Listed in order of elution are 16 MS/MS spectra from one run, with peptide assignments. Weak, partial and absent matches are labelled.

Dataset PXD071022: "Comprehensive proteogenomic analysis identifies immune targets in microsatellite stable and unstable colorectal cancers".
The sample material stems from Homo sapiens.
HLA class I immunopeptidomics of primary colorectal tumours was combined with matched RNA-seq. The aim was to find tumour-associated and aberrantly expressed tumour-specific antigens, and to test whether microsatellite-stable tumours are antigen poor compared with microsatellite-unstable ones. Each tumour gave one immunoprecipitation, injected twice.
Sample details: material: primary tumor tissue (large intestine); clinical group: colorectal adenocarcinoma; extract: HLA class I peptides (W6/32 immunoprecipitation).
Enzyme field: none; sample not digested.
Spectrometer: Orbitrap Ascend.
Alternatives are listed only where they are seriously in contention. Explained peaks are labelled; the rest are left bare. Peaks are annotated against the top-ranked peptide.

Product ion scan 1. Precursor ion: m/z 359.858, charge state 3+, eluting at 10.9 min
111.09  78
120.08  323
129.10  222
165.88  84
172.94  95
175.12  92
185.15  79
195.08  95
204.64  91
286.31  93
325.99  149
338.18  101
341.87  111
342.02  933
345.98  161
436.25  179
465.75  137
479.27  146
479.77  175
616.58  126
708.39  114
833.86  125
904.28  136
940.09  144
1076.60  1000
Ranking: not identified
Neutral mass: 1076.552 Da

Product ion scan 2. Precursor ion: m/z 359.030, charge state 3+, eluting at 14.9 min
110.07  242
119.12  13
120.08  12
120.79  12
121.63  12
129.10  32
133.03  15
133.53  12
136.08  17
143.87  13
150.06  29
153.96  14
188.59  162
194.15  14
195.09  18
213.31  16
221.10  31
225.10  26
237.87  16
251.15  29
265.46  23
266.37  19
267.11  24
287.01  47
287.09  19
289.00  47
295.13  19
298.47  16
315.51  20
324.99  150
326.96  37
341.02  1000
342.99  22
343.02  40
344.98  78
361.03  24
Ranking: none found
Neutral mass: 1074.068 Da

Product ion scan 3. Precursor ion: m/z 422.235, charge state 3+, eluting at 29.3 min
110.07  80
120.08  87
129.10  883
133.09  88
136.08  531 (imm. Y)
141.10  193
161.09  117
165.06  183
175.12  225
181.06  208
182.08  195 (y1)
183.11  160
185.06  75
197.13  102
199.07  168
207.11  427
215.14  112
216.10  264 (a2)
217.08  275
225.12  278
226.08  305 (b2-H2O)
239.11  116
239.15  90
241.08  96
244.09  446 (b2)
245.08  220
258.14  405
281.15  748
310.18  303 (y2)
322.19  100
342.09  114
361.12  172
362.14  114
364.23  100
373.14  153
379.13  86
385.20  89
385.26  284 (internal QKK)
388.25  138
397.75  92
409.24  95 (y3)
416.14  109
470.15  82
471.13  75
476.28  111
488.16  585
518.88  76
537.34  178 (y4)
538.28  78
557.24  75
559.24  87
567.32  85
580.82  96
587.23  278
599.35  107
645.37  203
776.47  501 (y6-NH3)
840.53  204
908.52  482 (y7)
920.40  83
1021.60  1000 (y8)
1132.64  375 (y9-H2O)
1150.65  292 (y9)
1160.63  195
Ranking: {"NELDQKKVKY": "99%"}
Modified residues: none; Monoisotopic mass: 1263.6823 Da; Explained intensity: 37%; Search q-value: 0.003; Protein match: Glucose-induced degradation protein 8 homolog (GID8, Q9NWU2); Protein positions: 204-213; Organism: Homo sapiens; Neutral mass: 1263.683 Da

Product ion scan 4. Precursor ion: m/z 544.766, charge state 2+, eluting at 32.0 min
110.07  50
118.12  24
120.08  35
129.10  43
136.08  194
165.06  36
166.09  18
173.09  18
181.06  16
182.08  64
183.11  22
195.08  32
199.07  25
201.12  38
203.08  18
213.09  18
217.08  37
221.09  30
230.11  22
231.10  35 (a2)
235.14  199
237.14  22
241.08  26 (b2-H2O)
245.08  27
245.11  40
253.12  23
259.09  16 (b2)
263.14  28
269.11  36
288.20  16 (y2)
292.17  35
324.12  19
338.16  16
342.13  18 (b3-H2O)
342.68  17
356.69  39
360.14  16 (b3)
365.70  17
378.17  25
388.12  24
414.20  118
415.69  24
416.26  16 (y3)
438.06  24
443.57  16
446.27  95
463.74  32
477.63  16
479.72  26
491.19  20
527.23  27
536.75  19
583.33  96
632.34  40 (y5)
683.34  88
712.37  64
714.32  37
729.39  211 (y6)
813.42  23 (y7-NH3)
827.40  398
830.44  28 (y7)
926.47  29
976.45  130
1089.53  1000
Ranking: {"EETPSEQRI": "85%"}
Modified residues: none; Monoisotopic mass: 1087.5146 Da; Explained intensity: 11%; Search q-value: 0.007; Protein match: Zinc finger protein 211 (ZNF211, Q13398); Protein positions: 81-89; Organism: Homo sapiens; Neutral mass: 1087.517 Da

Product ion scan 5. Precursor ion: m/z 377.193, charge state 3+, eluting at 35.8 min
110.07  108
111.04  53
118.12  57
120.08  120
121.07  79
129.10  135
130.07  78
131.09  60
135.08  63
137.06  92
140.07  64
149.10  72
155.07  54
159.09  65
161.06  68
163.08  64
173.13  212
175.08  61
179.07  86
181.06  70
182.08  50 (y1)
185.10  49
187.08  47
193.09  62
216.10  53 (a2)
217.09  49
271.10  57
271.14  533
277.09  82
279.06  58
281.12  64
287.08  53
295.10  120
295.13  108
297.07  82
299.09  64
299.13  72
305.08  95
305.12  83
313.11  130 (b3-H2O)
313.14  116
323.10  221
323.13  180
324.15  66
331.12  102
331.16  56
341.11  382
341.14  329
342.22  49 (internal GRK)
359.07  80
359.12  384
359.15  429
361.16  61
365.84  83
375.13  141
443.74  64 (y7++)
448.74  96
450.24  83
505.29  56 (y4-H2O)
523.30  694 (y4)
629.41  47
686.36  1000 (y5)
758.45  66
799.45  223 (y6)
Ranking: {"NESLYGRKY": "98%"}
Modified residues: none; Monoisotopic mass: 1128.5564 Da; Explained intensity: 27%; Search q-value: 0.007; Protein match: Four and a half LIM domains protein 3 (FHL3, Q13643); Protein positions: 11-19; Organism: Homo sapiens; Neutral mass: 1128.557 Da

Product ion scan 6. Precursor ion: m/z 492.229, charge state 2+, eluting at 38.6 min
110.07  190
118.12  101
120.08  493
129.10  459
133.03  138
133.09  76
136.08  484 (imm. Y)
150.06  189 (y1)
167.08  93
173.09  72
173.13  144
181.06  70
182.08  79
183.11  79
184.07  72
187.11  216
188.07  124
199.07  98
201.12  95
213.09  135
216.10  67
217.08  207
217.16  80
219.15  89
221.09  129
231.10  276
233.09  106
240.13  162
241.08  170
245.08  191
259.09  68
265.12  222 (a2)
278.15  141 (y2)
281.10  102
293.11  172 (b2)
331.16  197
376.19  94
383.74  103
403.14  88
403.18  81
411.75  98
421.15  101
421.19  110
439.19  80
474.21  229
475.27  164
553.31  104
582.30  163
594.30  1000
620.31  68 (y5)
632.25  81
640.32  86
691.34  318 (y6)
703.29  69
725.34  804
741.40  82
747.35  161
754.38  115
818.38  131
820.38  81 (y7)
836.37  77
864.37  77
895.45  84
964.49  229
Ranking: {"YEANVEKM": "90%"}
Modified residues: none; Monoisotopic mass: 982.4430 Da; Explained intensity: 16%; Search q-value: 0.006; Protein match: Arf-GAP with coiled-coil, ANK repeat and PH domain-containing protein 2 (ACAP2, Q15057); Protein positions: 479-486; Organism: Homo sapiens; Neutral mass: 982.443 Da

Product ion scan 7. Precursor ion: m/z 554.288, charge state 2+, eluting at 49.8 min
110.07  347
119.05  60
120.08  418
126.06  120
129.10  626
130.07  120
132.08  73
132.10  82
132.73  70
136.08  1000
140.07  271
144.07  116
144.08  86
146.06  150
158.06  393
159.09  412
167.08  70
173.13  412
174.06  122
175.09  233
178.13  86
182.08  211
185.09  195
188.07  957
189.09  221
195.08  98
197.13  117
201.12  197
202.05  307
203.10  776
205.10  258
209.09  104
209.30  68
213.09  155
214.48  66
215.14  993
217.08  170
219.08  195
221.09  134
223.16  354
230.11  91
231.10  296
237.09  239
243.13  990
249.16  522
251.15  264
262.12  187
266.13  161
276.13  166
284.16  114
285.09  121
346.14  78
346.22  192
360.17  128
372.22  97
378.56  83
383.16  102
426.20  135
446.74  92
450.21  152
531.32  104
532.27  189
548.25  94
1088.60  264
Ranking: none found
Neutral mass: 1106.561 Da

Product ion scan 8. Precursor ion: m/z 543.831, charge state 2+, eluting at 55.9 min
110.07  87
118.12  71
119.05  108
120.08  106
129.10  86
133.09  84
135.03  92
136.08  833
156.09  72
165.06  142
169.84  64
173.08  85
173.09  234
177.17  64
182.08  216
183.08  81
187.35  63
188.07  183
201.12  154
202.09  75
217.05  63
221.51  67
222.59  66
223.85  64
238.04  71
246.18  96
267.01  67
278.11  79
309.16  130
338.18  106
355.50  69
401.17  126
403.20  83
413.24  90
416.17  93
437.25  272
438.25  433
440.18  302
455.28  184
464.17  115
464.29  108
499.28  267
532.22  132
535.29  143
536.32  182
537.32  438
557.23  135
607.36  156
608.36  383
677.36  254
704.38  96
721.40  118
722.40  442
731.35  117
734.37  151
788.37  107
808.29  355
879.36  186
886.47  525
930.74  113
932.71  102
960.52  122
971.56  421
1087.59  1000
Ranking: unknown
Neutral mass: 1085.647 Da

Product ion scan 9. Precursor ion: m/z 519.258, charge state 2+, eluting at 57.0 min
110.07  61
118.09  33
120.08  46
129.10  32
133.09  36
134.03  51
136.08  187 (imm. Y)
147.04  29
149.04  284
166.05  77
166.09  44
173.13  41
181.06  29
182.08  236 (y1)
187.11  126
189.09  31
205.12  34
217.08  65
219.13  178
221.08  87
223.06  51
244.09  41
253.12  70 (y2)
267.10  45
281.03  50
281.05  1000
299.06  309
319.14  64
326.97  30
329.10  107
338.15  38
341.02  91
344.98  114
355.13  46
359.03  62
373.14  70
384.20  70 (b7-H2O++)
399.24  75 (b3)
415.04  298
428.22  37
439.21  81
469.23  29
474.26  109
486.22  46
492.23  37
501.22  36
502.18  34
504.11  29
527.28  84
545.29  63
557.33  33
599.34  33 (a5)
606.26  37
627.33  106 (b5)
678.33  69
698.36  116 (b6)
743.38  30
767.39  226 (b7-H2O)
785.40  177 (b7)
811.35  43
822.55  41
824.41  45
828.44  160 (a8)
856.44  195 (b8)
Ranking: {"RELPMASAY": "90%"}
Modified residues: none; Monoisotopic mass: 1036.5012 Da; Explained intensity: 26%; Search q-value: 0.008; Protein match: Baculoviral IAP repeat-containing protein 1 (NAIP, Q13075); Protein positions: 261-269; Organism: Homo sapiens; Neutral mass: 1036.501 Da

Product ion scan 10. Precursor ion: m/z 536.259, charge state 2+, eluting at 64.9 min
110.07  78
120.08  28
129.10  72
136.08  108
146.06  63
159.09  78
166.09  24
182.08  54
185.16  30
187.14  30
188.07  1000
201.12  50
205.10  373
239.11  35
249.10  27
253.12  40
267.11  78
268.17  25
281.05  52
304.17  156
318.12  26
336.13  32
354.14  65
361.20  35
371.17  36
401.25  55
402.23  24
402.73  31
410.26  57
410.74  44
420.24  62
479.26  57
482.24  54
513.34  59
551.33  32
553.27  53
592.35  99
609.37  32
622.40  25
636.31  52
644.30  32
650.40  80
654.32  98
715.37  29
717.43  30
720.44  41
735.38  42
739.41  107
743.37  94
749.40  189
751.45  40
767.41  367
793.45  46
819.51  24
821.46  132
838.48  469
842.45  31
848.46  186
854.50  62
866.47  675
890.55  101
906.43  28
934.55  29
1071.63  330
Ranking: none found
Neutral mass: 1070.503 Da
Part of the spectrum fits: DTHKATLVW, charge 2, m/z 535.79; its peaks: y1 205.10, y2 304.17, b3 354.14, b4 482.24, b5 553.27, b6 654.32, y6 717.43, b7 767.41, b8 866.47

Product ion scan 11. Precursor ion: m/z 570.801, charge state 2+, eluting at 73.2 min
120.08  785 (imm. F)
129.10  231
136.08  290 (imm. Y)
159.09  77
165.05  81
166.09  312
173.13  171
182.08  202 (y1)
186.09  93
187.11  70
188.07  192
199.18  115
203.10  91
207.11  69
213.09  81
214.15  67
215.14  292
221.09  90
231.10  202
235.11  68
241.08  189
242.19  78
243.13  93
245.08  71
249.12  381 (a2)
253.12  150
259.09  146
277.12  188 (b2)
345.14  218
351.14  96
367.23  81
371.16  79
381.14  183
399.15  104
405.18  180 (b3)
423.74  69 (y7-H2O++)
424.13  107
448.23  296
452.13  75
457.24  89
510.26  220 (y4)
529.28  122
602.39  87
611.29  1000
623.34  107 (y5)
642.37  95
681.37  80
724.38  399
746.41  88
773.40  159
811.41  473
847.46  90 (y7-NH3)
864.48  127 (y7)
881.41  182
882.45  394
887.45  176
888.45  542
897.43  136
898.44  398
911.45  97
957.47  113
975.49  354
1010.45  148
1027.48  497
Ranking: {"FEQILKAEY": "90%"}
Modified residues: none; Monoisotopic mass: 1139.5863 Da; Explained intensity: 21%; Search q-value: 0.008; Neutral mass: 1139.587 Da

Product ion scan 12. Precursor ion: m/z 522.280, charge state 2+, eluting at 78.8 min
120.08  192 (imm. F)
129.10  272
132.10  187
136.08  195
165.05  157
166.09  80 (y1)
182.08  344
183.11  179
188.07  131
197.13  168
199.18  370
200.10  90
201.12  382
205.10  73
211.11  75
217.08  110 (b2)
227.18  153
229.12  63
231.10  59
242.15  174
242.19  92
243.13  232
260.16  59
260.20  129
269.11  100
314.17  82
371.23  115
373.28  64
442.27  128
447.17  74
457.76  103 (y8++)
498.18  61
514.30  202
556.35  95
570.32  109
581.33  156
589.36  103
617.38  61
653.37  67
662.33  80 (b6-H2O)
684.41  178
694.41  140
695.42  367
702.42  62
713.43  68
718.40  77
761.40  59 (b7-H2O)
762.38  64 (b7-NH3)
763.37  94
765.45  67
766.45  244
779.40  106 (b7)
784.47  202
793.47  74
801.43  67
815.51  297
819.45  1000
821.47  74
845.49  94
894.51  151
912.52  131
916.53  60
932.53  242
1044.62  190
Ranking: {"ESINHVVVF": "40%"}
Neutral mass: 1042.545 Da

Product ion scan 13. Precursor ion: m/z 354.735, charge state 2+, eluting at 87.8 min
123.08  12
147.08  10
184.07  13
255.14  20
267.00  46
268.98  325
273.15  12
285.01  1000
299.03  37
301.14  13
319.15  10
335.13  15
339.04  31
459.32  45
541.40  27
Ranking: not identified
Neutral mass: 707.455 Da

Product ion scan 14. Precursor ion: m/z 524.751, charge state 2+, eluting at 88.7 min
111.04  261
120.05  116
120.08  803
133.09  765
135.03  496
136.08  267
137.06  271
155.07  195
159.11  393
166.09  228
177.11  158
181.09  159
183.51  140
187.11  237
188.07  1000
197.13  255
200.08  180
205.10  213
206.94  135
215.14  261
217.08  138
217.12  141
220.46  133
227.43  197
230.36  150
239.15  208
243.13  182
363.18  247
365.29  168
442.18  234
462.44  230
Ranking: unknown
Neutral mass: 1047.487 Da

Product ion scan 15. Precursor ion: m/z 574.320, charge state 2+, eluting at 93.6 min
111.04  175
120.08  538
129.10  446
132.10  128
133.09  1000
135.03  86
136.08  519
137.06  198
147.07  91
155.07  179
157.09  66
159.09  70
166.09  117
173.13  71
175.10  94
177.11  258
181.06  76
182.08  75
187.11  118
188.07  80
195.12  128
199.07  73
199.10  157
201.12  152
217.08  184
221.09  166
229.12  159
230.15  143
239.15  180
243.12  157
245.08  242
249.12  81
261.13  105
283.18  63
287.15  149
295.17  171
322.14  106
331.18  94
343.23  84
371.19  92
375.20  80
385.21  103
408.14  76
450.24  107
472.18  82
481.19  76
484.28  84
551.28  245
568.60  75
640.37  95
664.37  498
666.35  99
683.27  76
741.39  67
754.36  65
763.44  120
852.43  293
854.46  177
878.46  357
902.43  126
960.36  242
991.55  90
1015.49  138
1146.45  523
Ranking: unknown
Neutral mass: 1146.625 Da

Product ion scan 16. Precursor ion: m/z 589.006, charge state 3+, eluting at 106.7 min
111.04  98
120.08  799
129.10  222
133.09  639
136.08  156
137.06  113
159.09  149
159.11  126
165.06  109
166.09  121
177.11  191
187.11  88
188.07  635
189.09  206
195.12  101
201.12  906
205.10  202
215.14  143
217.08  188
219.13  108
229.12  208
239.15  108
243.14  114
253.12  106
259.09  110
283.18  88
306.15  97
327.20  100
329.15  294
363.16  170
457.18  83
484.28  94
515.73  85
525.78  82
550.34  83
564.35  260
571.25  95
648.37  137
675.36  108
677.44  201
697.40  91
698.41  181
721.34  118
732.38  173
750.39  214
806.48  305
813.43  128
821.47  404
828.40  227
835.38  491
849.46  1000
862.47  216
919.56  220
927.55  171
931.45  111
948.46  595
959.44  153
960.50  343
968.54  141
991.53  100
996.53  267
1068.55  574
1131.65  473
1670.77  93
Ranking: unassigned
Neutral mass: 1763.996 Da